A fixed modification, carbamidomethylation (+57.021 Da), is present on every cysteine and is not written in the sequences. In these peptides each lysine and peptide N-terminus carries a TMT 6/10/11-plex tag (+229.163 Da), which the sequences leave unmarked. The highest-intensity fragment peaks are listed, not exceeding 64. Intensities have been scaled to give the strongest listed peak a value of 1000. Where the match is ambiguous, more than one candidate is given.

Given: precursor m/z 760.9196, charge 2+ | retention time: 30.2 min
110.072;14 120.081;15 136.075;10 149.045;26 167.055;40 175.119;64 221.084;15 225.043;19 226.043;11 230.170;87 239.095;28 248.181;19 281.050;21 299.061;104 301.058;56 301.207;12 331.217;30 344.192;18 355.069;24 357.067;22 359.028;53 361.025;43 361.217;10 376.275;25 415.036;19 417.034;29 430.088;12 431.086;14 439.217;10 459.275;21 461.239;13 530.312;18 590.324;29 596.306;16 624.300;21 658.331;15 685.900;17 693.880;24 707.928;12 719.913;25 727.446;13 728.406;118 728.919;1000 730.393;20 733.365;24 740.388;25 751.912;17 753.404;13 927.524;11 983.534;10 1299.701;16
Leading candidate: TQAAEM[+15.9949]LGISVR
Certainty: 0.90
Also possible: nothing close
Modifications: oxidation on M6
Calculated mass: 1519.8231 Da
Mass error: +1.0 ppm
Intensity explained: 57%
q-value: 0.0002
Neutral mass: 1519.825 Da
Order not shown by the fragments: A4-E5, M6-I9, S10-V11
Fragment ions: prec-CH4SO²⁺ at 728.919, whole tag at 230.170, y1 at 175.119, b1 at 331.217, b2 at 459.275, b5 at 730.393, y3-NH3 at 344.192, b3 at 530.312, prec-H2O²⁺ at 751.912, y7-CH4SO at 727.446, y9-CH4SO at 927.524, y3 at 361.217, b8-CH4SO at 983.534

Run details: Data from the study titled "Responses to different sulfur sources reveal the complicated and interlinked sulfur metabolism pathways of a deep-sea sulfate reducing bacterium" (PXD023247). The analysed material came from Oceanidesulfovibrio marinus. The sample: run type: fraction series; strain: CS1; material: cells. The digest was prepared with trypsin. Note that the data were acquired on Q Exactive Plus with HCD fragmentation.